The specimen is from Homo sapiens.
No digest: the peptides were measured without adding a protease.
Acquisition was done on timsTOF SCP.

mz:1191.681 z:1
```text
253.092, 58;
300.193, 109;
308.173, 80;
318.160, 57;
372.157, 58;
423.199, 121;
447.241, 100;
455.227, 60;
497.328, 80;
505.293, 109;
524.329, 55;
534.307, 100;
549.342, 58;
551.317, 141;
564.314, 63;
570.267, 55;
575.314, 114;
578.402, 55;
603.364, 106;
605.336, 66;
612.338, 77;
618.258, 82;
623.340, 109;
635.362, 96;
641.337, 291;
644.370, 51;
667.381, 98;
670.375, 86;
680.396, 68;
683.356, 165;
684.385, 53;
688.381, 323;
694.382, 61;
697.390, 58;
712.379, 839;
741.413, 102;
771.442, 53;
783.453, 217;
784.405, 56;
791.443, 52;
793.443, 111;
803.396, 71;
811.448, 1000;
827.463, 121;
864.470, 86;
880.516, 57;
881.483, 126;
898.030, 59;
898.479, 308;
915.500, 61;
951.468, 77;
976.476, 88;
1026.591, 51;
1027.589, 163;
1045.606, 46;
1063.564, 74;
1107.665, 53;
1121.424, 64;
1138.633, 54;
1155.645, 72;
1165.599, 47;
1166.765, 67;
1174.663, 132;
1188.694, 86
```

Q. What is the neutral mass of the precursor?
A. 1190.674 Da, calculated as (m/z − 1.00728) × 1.

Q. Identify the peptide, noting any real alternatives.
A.
1) KLFDHAVSKF, probable

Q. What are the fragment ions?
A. b(7) at 811.448 | b(6) at 712.379 | y(6) at 688.381 | b(8) at 898.479 | b(5) at 641.337 | a(7) at 783.453 | y(5) at 551.317 | int. DHAV at 423.199 | b(7)-H2O at 793.443 | b(5)-H2O at 623.340 | y(5)-NH3 at 534.307 | y(6)-H2O at 670.375 | int. HAV at 308.173 | y(9) at 1063.564 | y(7) at 803.396 | b(6)-H2O at 694.382 | int. DH at 253.092 | a(6) at 684.385 | b(9) at 1026.591

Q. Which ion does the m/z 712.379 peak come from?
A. m/z 712.379: b(6), the first 6 residues (KLFDHA), charge 1+.